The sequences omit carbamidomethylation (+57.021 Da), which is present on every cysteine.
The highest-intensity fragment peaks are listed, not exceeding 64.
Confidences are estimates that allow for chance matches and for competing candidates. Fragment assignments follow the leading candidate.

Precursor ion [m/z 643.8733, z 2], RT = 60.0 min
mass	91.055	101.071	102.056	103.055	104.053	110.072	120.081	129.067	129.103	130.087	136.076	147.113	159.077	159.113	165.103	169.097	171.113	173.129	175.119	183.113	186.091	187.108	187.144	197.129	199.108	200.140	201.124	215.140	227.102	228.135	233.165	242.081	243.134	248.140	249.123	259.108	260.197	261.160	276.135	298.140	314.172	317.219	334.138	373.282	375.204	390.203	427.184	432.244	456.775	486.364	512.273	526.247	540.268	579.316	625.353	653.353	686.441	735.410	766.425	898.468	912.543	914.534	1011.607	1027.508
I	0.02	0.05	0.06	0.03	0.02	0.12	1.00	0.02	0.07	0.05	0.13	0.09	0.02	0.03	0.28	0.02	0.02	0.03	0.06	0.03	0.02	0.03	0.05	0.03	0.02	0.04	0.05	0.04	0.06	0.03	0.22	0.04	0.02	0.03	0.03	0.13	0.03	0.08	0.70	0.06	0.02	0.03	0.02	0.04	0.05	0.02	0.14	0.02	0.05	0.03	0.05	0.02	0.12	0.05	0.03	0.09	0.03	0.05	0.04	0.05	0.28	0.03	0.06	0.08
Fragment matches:
y1 +K 147.11
y2 +L 260.20
y3 +L 373.28
y4 +I 486.36
y6 +AE 686.44
y8 +PE 912.54
y8 2+ 456.78
y9 +V 1011.61
b2 +FQ 276.14
b3 +V 375.20
y1-H2O 129.10
y1-NH3 130.09
b2-NH3 259.11
a2 248.14
internal VP 197.13
internal PE-CO 199.11
internal QV-CO 200.14
internal EI-CO 215.14
internal PE 227.10
internal QV 228.14
internal EI 243.13
internal PEA 298.14
internal AEI 314.17
internal PEAE 427.18
internal PEAEI 540.27
internal PEAEIL 653.35
imm Q 101.07
imm E 102.06
imm F 120.08
Peptide: FQVPEAEILLK (confidence 0.99)
Precursor error: +3.0 ppm | Residues whose order the peaks leave open: F1-Q2, P4-E5, A6-E7

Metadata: Digest: trypsin. Tandem mass spectra were obtained by HCD.